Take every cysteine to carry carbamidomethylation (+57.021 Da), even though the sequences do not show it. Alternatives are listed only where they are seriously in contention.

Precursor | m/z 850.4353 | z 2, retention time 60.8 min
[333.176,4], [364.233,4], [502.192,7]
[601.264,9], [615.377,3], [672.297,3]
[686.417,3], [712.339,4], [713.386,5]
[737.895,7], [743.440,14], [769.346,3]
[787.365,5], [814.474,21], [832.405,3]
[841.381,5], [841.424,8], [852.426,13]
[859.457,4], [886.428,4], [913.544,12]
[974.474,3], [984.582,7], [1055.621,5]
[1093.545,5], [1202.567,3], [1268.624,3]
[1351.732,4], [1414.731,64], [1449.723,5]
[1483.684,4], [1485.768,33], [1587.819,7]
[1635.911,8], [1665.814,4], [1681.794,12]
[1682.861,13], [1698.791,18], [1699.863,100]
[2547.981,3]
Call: HLLTNFDQAIDVDAK
Probability correct: 90%
Mods: none | Molecular formula: C75H118N20O25 | Calculated monoisotopic mass: 1698.8577 Da | Matched intensity: 31% | Bonds covered: 6 of 14 | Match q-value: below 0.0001 | Neutral mass: 1698.856 Da
Peaks accounted for: 333.18 y3, 859.46 y8, 974.47 y9, 1449.72 y13, 364.23 b3, 841.42 b7, 1268.62 b11, 713.39 y7-H2O, 1699.86 precursor
Probable co-eluting peptide: ITAPDM[+15.9949]AAVAGAANVAIK, 2+, precursor 850.46. Ions: 615.38 y6, 686.42 y7, 743.44 y8, 787.37 b8, 814.47 y9, 886.43 b9, 913.54 y10, 984.58 y11, 1055.62 y12, 1414.73 y15, 1485.77 y16

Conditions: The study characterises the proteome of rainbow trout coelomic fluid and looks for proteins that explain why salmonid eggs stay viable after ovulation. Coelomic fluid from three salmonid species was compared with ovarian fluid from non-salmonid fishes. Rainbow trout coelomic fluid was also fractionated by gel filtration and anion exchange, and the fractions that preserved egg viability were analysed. Proteolysis was carried out with trypsin. Instrument | timsTOF Pro.